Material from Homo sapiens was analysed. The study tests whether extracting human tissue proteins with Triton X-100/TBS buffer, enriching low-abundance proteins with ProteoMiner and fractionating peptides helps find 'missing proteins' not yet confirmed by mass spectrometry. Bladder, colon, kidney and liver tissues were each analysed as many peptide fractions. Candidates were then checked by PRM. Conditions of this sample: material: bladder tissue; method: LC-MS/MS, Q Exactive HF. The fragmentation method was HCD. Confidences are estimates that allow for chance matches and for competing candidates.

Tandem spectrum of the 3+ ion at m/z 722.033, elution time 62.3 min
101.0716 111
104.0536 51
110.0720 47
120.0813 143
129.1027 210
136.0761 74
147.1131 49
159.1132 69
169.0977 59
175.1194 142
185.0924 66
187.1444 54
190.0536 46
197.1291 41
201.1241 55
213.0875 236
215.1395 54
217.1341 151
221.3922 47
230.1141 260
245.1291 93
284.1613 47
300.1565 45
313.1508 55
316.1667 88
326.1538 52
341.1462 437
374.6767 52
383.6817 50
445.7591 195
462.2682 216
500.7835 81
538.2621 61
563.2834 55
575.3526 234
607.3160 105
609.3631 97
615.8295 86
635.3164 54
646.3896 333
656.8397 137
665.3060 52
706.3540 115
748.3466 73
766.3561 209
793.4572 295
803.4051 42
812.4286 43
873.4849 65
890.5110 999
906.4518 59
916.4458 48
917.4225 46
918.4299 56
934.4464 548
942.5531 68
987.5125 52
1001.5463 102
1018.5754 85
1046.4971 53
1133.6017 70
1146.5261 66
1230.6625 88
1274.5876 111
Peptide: MPPPNQTPAPDQPFALSTVR [secure]
Modified residues: none | Elemental formula: C96H150N26O29S | Measured neutral mass: 2163.077 Da
Assignments: y_1 = 175.1194, y_4 = 462.2682, y_5 = 575.3526, y_6 = 646.3896, y_7 = 793.4572, y_8 = 890.5110, y_8^2 = 445.7591, y_9 = 1018.5754, y_10 = 1133.6017, y_11^2 = 615.8295, b_3 = 326.1538, b_6 = 665.3060, b_7 = 766.3561, b_9 = 934.4464, b_11 = 1146.5261, b_12 = 1274.5876, y_8-NH3 = 873.4849, y_9-NH3 = 1001.5463, y_9-H2O^2 = 500.7835, y_11-NH3^2 = 607.3160, b_7-H2O = 748.3466, b_9-NH3 = 917.4225, a_9 = 906.4518, internal PA = 169.0977, internal PD-CO = 185.0924, internal LS = 201.1241, internal PD = 213.0875, internal PF-CO = 217.1341, internal QT = 230.1141, internal PF = 245.1291, internal PFA = 316.1667, internal PDQ = 341.1462, internal PPNQT = 538.2621, internal PPPNQT = 635.3164, immonium Q = 101.0716, immonium M = 104.0536, immonium F = 120.0813